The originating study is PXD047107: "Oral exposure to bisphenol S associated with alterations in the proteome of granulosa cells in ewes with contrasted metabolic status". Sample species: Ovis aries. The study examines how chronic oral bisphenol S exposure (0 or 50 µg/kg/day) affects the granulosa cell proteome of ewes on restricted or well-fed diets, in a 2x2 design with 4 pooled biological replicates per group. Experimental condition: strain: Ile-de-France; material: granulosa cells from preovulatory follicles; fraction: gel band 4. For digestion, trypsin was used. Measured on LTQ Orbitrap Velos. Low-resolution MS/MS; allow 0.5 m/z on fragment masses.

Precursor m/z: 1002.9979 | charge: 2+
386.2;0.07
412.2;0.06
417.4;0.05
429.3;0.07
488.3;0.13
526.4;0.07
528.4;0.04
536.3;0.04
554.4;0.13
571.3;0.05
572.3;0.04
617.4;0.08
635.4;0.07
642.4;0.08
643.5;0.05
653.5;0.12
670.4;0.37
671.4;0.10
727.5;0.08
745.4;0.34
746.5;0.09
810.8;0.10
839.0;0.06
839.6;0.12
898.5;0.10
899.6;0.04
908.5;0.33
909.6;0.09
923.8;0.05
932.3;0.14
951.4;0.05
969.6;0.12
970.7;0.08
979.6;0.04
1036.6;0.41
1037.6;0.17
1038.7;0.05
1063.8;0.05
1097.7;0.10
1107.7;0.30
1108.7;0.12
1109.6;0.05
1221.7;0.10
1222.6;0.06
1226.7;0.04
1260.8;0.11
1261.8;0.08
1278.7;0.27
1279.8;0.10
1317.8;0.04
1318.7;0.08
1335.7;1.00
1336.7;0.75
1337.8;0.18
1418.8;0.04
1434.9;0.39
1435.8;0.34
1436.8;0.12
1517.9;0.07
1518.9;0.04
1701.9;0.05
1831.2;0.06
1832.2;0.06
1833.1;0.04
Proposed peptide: AAWGK[Carbamidomethyl]VGGNAGAYGAEALER (prob. 75%); else [Carbamidomethyl]-AAWGKVGGNAGAYGAEALER (prob. 10%)
Same sequence; the site is what is uncertain.
Measured neutral mass: 2003.981 Da
Matched peaks (best match): {"y14": 1335.7, "y14 M+1": 1336.7, "y10": 1036.6, "y15": 1434.9, "b6": 670.4, "y15 M+1": 1435.8, "y7": 745.4, "y8": 908.5, "y11": 1107.7, "y13": 1278.7, "y10 M+1": 1037.6, "y18^2": 932.3, "y4": 488.3, "b5-NH3": 554.4, "b10": 969.6, "b6-NH3": 653.5, "y11 M+1": 1108.7, "b13": 1260.8, "y12": 1221.7, "y13 M+1": 1279.8, "b9": 898.5, "y16^2": 810.8, "b12": 1097.7, "y7 M+1": 746.5, "y8 M+1": 909.6, "y5": 617.4, "y14-NH3": 1318.7, "a6": 642.4, "b13 M+1": 1261.8, "b10 M+1": 970.7, "b16": 1517.9, "b4": 386.2, "y12 M+1": 1222.6, "y17^2": 839.0, "y3": 417.4, "b5": 571.3, "b18": 1701.9, "y9": 979.6, "b9 M+1": 899.6, "b16 M+1": 1518.9, "b14": 1317.8}